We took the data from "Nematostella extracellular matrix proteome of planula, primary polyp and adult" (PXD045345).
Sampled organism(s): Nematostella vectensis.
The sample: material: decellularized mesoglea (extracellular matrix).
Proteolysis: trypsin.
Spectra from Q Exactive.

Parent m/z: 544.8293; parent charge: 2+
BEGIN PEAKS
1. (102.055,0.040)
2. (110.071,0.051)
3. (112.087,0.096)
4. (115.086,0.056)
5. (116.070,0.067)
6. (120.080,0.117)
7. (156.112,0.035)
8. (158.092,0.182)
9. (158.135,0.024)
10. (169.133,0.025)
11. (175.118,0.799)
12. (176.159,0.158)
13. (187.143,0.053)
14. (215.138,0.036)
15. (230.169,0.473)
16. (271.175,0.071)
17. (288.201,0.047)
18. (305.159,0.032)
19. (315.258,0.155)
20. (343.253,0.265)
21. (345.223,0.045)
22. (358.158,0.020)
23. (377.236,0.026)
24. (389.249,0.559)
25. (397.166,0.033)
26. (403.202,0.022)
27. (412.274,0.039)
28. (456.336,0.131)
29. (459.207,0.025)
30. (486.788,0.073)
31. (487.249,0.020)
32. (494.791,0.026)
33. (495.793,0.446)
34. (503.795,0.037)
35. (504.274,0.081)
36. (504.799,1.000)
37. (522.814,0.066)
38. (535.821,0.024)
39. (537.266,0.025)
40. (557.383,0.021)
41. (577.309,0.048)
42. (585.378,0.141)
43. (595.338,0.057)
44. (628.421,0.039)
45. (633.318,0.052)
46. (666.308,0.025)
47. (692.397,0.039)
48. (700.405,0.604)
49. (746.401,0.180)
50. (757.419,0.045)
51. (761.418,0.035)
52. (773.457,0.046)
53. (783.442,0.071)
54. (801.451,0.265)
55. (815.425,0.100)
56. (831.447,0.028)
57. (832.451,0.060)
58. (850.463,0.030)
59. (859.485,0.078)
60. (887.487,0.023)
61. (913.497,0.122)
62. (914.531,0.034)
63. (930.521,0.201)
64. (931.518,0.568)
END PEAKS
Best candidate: [+229.1629]-IIEDTLR
Confidence in the match: very high, 99%
Elemental formula: C45[13C]4H86N11[15N]O15
Precursor mass error: +0.0 ppm
Matched intensity: 54%
Bond coverage: 6 of 6
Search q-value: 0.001
Protein: Arp2/3 complex 34 kDa subunit (NEMVEDRAFT_v1g241492, A7RY65)
Protein positions: 10-16
Peak labels: 102.055 is immonium E, 112.087 is immonium R-NH3, 158.092 is y1-NH3, 175.118 is y1, 187.143 is int TL-CO, 215.138 is int TL, 230.169 is whole tag, 271.175 is y2-NH3, 288.201 is y2, 315.258 is a1, 343.253 is b1, 358.158 is int IED, 389.249 is y3, 456.336 is b2, 459.207 is int IEDT, 487.249 is y4-NH3, 504.274 is y4, 535.821 is precursor-H2O^2+, 557.383 is a3, 585.378 is b3, 633.318 is y5, 700.405 is b4, 746.401 is y6, 773.457 is a5, 783.442 is b5-H2O, 801.451 is b5, 914.531 is b6